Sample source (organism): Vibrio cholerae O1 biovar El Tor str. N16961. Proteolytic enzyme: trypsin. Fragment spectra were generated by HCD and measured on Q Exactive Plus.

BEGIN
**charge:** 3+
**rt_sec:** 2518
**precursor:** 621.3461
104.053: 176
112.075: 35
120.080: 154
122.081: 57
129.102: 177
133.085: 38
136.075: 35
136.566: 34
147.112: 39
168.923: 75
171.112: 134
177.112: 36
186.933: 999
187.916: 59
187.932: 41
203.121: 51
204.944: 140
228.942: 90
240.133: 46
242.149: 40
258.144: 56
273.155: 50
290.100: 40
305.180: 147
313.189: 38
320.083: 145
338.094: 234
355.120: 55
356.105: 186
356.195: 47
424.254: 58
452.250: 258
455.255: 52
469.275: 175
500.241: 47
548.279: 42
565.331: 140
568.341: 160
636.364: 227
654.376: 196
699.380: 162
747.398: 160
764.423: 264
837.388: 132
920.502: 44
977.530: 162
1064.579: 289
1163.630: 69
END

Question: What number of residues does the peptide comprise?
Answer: Residue count: 20.

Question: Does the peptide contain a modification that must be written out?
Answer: No, nothing to report.

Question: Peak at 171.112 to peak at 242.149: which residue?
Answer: The difference is 71.037, which corresponds to alanine (A), residue mass 71.037.

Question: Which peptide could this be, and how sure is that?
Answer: LGAAGVVMVSGGVQAIFGTK
Estimated confidence: 99%

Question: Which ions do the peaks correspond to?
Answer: 1064.579 = y11, 764.423 = y7, 452.250 = y4, 636.364 = y6, 129.102 = y1-H2O, 104.053 = Imm-M, 469.275 = b6, 699.380 = b8, 977.530 = y10, 747.398 = y7-NH3, 568.341 = b7, 120.080 = Imm-F, 305.180 = y3, 565.331 = y5, 171.112 = b2, 1163.630 = y12, 920.502 = y9, 242.149 = b3, 147.112 = y1, 313.189 = b4

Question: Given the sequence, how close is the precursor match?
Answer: The mass error is +1.8 ppm, as the calculated m/z is 621.3450.

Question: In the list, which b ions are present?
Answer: b2, b3, b4, b6, b7 and b8.